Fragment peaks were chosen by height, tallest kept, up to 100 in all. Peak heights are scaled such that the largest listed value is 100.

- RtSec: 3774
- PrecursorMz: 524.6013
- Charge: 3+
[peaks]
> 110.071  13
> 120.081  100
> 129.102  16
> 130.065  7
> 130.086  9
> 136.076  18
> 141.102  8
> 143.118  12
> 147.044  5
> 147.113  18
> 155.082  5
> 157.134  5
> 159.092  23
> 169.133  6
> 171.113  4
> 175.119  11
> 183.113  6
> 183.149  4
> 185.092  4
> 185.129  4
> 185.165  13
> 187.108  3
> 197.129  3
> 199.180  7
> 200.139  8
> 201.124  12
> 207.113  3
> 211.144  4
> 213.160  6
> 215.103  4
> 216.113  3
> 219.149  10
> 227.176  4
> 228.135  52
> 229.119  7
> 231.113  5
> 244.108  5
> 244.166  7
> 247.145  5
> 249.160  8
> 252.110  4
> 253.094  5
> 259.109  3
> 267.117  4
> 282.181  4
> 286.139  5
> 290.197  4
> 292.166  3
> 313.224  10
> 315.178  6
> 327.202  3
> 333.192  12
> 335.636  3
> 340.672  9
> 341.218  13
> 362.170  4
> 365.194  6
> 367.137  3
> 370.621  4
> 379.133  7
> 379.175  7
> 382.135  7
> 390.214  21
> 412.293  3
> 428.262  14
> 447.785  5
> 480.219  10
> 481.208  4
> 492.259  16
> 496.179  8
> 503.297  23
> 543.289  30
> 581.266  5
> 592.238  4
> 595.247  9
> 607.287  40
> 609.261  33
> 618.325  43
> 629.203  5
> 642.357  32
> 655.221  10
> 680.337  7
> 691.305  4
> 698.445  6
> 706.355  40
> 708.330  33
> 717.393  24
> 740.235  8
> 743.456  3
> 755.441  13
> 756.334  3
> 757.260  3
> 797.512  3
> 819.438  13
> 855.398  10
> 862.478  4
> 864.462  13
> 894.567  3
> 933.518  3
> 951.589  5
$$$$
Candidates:
  INHDEVFVDLGWK (0.99)
Theoretical neutral mass: 1570.7780 Da
Error: +2.6 ppm
Explained intensity: 54%
Cleavages seen: 11 of 12
Observed mass: 1570.782 Da
Order not shown by the fragments: I1-N2
Peak annotations: {"immonium H": 110.071, "immonium F": 120.081, "y1-18": 129.102, "y1-17": 130.086, "internal-LG-28": 143.118, "y1": 147.113, "immonium W": 159.092, "internal-LG": 171.113, "internal-VD-28": 187.108, "a2": 200.139, "internal-EV-28": 201.124, "internal-VD": 215.103, "internal-GW-28": 216.113, "internal-VF-28": 219.149, "b2": 228.135, "internal-EV": 229.119, "internal-GW": 244.108, "internal-VF": 247.145, "internal-NH": 252.110, "internal-HD": 253.094, "internal-DLG": 286.139, "y2": 333.192, "internal-FVD": 362.170, "b3": 365.194, "internal-NHD": 367.137, "internal-HDE": 382.135, "y3": 390.214, "b4": 480.219, "internal-HDEV": 481.208, "internal-NHDE": 496.179, "y4": 503.297, "a5": 581.266, "b5-17": 592.238, "b5": 609.261, "y5": 618.325, "a6": 680.337, "b6-17": 691.305, "b6": 708.330, "y6": 717.393, "b7": 855.398, "y7": 864.462}

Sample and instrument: Proteolysis was carried out with trypsin. The fragmentation method was HCD, and the measurements were made on Orbitrap Exploris 480.